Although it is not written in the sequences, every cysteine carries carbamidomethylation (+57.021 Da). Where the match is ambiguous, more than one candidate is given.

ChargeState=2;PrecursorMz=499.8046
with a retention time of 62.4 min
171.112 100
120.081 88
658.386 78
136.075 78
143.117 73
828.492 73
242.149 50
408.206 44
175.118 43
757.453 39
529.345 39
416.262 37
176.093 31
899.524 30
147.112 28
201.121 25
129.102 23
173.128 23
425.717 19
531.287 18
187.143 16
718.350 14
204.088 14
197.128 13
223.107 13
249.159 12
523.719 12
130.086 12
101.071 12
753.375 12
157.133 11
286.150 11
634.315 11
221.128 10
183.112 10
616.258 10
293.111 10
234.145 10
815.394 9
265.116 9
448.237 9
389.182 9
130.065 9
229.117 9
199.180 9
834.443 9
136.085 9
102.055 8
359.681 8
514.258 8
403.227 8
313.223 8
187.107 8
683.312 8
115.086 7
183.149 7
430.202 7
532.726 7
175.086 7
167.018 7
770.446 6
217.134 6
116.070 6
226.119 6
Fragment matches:
175.12 → y1
416.26 → y4
529.35 → y5
658.39 → y6
757.45 → y7
828.49 → y8
899.52 → y9
171.11 → b2
242.15 → b3
143.12 → a2
201.12 → int(VE-CO)
229.12 → int(VE)
102.06 → imm(E)
Candidates, best first:
#1 VAAVELGLAR (very high)
Modifications: none
Chemical formula: C44H79N13O13
Monoisotopic mass: 997.5920 Da
Observed mass: 997.595 Da

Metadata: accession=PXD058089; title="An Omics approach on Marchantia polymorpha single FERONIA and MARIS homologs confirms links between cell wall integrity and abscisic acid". The sample was taken from Marchantia polymorpha. Sample conditions: run type: fraction series; material: thallus with rhizoids; pooled conditions: Tak-1, Tak-2, Mpfer-1, Mpmri-1; extract: strong cation exchange fractionation; fraction: SCX fraction 6. The protein sample was treated with trypsin for digestion. Precursors were fragmented using HCD; instrument: Q Exactive Plus.